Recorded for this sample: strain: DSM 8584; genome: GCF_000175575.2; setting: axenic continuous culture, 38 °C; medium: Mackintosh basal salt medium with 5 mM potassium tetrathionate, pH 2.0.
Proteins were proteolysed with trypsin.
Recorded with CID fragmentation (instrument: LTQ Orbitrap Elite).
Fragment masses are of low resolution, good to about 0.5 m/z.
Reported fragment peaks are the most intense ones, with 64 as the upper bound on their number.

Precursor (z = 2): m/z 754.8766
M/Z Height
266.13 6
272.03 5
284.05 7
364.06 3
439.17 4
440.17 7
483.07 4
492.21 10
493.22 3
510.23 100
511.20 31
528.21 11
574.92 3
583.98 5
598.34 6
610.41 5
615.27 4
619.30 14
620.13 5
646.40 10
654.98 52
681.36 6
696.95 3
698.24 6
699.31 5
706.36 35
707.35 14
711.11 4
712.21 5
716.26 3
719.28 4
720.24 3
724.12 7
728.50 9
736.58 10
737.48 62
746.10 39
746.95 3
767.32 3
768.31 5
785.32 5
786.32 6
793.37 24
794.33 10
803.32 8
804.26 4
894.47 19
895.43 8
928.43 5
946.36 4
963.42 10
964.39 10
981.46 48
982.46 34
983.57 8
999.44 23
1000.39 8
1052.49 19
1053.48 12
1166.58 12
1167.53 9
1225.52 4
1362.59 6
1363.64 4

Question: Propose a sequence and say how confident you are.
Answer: AEAANASTSPVPEHK
Assignment confidence: 99%
Next best: n/a

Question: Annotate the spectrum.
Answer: y2 284.05, y4 510.23, y6 706.36, y7 793.37, y8 894.47, y9 981.46, y10 1052.49, y11 1166.58, y11++ 583.98, y12++ 619.30, y13++ 654.98, y14++ 719.28, b3 272.03, b6 528.21, b7 615.27, b8 716.26, b9 803.32, b11 999.44, b13 1225.52, b14 1362.59, y2-H2O 266.13, y4-H2O 492.21, y9-H2O 963.42, b5-H2O 439.17, b5-NH3 440.17, b7-NH3 598.34, b8-H2O 698.24, b9-H2O 785.32, b9-NH3 786.32, p-H2O++ 746.10, y4 13C 511.20, y6 13C 707.35, y7 13C 794.33, b9 13C 804.26, y8 13C 895.43, y9 13C 982.46, b11 13C 1000.39, y10 13C 1053.48, y11 13C 1167.53, b14 13C 1363.64